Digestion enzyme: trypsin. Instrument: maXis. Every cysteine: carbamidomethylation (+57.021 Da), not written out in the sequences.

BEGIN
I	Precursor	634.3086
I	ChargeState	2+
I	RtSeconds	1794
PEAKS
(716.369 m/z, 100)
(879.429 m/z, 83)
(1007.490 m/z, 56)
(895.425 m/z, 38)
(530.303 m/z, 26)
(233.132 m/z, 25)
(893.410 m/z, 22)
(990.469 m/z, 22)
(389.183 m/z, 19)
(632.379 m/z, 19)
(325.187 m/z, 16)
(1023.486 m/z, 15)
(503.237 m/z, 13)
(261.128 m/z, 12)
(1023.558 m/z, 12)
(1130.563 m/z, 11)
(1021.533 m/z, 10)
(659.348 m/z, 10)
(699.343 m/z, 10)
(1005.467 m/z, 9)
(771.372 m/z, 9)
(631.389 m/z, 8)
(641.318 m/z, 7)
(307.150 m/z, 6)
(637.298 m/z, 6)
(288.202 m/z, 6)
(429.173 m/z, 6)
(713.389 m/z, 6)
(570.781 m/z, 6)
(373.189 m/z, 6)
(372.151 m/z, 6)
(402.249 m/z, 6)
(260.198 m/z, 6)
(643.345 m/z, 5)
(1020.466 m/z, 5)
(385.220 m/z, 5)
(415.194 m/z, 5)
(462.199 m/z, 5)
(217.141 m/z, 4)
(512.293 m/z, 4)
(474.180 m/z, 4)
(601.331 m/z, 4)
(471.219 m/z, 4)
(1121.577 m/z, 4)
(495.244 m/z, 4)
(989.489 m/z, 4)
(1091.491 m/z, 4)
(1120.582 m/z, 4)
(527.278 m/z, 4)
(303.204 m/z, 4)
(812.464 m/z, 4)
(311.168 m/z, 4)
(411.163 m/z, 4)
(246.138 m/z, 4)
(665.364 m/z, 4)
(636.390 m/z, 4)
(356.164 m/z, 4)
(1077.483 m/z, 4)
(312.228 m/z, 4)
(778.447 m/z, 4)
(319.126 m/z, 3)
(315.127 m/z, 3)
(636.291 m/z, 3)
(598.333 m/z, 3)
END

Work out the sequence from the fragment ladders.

The precursor at m/z 634.3086, charge 2+, has a neutral mass of 1266.603 Da.

Starting from water plus a proton (19.018), the y series reads from the C-terminus:
y2 288.202: +269.184 = possibly L/I + R (order not shown)
y3 402.249: +114.047 = N
y4 530.303: +128.054 = Q
y5 659.348: +129.045 = E
y6 716.369: +57.021 = G
y7 879.429: +163.060 = Y
y8 1007.490: +128.061 = Q
y9 1120.582: +113.092 = L/I
Going from the last y ion to the whole peptide (MH+): 147.03 = M(+15.99)

b ladder, read from the N-terminal end, beginning with a proton (1.007):
b2 261.128: +260.121 = possibly L/I + M(+15.99), or P + Y (order not shown)
b3 389.183: +128.055 = Q

Putting the steps together: M(+15.99)LQYGEQN[269.184]. This is not a full sequence. L stands for leucine or isoleucine, which have the same mass.

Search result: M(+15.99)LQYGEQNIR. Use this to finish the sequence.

IR accounts for the 269.184 gap (calc. 269.185).
The whole peptide comes to 1266.603 Da, against 1266.603 measured.

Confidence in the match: 99%
Ion assignments:
233.132	a2
261.128	b2
288.202	y2
325.187	b3-64
372.151	internal EQN
385.220	y3-17
389.183	b3
402.249	y3
429.173	internal GEQN
495.244	y8-18^2
512.293	y4-18
530.303	y4
659.348	y5
699.343	y6-17
716.369	y6
879.429	y7
989.489	y8-18
990.469	y8-17
1007.490	y8
1120.582	y9
1121.577	y9 iso1